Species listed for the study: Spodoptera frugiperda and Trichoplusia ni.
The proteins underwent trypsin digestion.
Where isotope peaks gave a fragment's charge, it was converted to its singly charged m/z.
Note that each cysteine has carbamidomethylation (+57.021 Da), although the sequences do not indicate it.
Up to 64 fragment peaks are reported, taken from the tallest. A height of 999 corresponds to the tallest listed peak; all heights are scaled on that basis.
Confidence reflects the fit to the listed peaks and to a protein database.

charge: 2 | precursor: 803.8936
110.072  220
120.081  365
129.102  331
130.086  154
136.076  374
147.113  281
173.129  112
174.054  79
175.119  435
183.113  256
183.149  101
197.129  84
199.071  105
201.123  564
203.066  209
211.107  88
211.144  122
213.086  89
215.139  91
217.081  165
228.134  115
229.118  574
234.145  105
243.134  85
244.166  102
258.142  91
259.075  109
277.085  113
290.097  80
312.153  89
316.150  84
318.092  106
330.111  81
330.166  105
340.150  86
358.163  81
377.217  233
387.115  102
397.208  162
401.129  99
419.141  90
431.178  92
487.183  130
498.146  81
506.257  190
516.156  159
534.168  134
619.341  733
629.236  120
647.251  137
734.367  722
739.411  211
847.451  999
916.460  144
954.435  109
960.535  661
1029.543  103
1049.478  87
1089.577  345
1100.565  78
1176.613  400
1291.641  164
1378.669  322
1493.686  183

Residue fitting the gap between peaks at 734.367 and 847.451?
Peak-to-peak difference 113.084; matches leucine or isoleucine (L/I), residue mass 113.084.

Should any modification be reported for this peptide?
No.

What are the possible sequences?
IDSDSEIIDLETTR
Confidence: almost certain, 99%
Competing matches: none in contention

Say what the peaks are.
- y1, 175.119
- internal SE-H2O, 199.071
- a2, 201.123
- internal DS, 203.066
- b2-H2O, 211.107
- internal EI-CO, 215.139
- internal SE, 217.081
- b2, 229.118
- internal EI, 243.134
- internal SDS, 290.097
- internal SEI-H2O, 312.153
- b3, 316.150
- internal DSD, 318.092
- internal SEI, 330.166
- internal DLE-H2O, 340.150
- internal DLE, 358.163
- y3, 377.217
- internal SDSE, 419.141
- b4, 431.178
- y4, 506.257
- y5, 619.341
- b6-H2O, 629.236
- b6, 647.251
- y6, 734.367
- y7, 847.451
- y8, 960.535
- y9, 1089.577
- y10, 1176.613
- y11, 1291.641
- y12, 1378.669
- y13, 1493.686

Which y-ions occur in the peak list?
y1, y3, y4, y5, y6, y7, y8, y9, y10, y11, y12 and y13.

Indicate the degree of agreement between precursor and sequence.
Expected m/z 803.8940; deviation -0.4 ppm.

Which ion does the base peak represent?
mz=847.451; ion=y7; description=the last 7 residues (IDLETTR), charge 1+

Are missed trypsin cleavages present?
No site was missed.